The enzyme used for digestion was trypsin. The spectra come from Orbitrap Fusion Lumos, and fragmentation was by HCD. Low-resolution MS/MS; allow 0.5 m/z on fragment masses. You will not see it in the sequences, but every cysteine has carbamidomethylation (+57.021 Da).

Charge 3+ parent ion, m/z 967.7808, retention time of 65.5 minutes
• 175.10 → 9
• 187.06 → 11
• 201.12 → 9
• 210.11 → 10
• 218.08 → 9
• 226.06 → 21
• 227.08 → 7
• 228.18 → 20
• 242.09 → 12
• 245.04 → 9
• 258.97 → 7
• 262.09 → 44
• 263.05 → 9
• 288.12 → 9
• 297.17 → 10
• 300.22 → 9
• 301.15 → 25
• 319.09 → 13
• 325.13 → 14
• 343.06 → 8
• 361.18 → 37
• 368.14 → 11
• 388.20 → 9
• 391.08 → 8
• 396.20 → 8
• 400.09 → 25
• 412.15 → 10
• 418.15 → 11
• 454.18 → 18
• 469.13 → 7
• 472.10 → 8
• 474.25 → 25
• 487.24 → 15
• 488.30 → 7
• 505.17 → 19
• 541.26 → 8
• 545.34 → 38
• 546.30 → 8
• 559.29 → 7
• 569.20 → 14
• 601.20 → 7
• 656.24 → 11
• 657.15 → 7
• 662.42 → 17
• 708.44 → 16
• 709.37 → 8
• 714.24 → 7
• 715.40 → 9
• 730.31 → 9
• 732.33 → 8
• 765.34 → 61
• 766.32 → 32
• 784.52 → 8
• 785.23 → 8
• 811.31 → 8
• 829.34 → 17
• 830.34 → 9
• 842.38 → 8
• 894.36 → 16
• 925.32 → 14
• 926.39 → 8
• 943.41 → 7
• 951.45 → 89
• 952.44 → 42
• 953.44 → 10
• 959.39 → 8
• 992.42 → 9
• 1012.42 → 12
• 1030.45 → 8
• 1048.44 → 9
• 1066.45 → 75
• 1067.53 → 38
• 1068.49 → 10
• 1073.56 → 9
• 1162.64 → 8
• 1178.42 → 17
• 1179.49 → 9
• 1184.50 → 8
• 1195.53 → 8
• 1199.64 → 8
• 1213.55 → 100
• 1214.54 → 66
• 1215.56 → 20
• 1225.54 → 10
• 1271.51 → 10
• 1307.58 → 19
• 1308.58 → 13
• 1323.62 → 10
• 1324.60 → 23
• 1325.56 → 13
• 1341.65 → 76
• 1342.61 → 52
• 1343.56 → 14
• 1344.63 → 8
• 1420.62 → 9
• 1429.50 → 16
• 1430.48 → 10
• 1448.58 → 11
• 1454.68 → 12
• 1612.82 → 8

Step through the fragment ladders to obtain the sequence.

Precursor neutral mass is 2900.321 Da (m/z 967.7808, charge state 3+).

We read the y series from the C-terminus, starting from water plus a proton (19.018):
y1 175.10: +156.08 = R
y2 262.09: +86.99 = S
y3 361.18: +99.09 = V
y4 474.25: +113.07 = L/I
y5 545.34: +71.09 = A
y6 708.44: +163.10 = Y
y7 765.34: +56.90 = G
y8 894.36: +129.02 = E
y9 951.45: +57.09 = G
y10 1066.45: +115.00 = D
y11 1213.55: +147.10 = F
y12 1341.65: +128.10 = K/Q
y13 1454.68: +113.03 = L/I
y15 1612.82: +158.14 = a mass that would fit A + S, or G + T
Taking the last y ion from MH+ leaves 1288.51 = a gap, left open

Beginning at a proton (1.007), read the b ions from the N-terminus:
b2 218.08: +217.07 = a mass that would fit C(+57.02) + G
b3 319.09: +101.01 = T
b4 418.15: +99.06 = V
b5 505.17: +87.02 = S
b7 730.31: +225.14 = a mass that would fit K/Q + P
b8 829.34: +99.03 = V
b10 1073.56: +244.22 = a mass that would fit D + E, or F + P, or L/I + M, or M(+15.99) + P

Across the two ladders, b 1073.56 to the complement of y 1612.82: 215.96 = a mass that would fit D + T, or E + S

Result: [217.07 Da]TVS[225.14 Da]V[244.22 Da][215.96 Da][158.14 Da]L(K/Q)FDGEGYALVSR, incomplete where a mass is shown. Any L could be I.

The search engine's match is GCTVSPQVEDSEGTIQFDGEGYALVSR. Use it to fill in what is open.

- GC[Carbamidomethyl]: calculated 217.052, observed 217.07
- PQ: calculated 225.111, observed 225.14
- ED: calculated 244.070, observed 244.22
- SE: calculated 216.075, observed 215.96
- GT: calculated 158.069, observed 158.14
The peptide's calculated mass is 2900.313 Da.

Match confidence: very high, 99%
Identified fragments:
y1: 175.10
b2: 218.08
y2-NH3: 245.04
y2: 262.09
b3-H2O: 301.15
b3: 319.09
y3: 361.18
b4-H2O: 400.09
b4: 418.15
y4: 474.25
b5-H2O: 487.24
b5: 505.17
y5: 545.34
y5+i: 546.30
y6: 708.44
y6+i: 709.37
b14-H2O²⁺: 715.40
b7: 730.31
y7: 765.34
y7+i: 766.32
b8-H2O: 811.31
b8: 829.34
b8+i: 830.34
y8: 894.36
y9: 951.45
y9+i: 952.44
y10-H2O: 1048.44
y10: 1066.45
y10+i: 1067.53
b10: 1073.56
y11-H2O: 1195.53
y11: 1213.55
b12-H2O or b24²⁺: 1271.51
y12-H2O: 1323.62
y12-NH3: 1324.60
y12-NH3+i: 1325.56
y12: 1341.65
y13: 1454.68
y15: 1612.82